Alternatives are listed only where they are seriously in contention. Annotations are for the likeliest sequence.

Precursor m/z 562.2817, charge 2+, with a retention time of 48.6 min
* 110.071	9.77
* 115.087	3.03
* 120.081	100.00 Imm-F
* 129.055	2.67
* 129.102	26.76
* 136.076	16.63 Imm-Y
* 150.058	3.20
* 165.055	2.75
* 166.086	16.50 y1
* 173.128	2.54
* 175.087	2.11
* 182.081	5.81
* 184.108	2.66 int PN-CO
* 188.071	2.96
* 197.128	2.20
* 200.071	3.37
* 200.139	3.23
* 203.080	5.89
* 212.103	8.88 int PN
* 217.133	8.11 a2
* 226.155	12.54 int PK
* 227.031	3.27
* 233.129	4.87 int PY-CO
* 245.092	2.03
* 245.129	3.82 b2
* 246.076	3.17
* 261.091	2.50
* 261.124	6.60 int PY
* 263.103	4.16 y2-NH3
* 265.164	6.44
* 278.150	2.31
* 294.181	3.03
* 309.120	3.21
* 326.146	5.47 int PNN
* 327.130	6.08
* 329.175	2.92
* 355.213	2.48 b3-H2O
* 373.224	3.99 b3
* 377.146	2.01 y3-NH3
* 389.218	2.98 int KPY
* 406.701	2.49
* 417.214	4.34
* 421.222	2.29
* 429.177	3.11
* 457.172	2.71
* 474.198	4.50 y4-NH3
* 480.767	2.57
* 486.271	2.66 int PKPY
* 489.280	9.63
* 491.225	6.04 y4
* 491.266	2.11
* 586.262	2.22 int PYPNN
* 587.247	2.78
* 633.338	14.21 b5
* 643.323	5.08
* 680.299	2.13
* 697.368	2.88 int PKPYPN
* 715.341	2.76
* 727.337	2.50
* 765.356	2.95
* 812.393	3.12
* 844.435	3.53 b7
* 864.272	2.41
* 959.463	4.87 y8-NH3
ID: FPKPYPNNF [secure, 99%]
Chemical formula: C56H74N12O13
Monoisotopic mass: 1122.5498 Da
Error: -0.9 ppm
Backbone bonds with an ion: 5 of 8
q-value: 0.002
Organism: Homo sapiens
Observed mass: 1122.549 Da
Order taken from the database: F1-P2, P4-Y5, P6-N7

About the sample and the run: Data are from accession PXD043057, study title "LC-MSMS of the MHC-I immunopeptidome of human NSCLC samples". Taxon: Homo sapiens. The sample: material: lung tumor tissue; clinical group: non-small cell lung carcinoma; extract: MHC class I immunoprecipitation (W6/32), eluted peptides. Data were acquired on peptides that had not been treated with a protease. Instrument | orbitrap.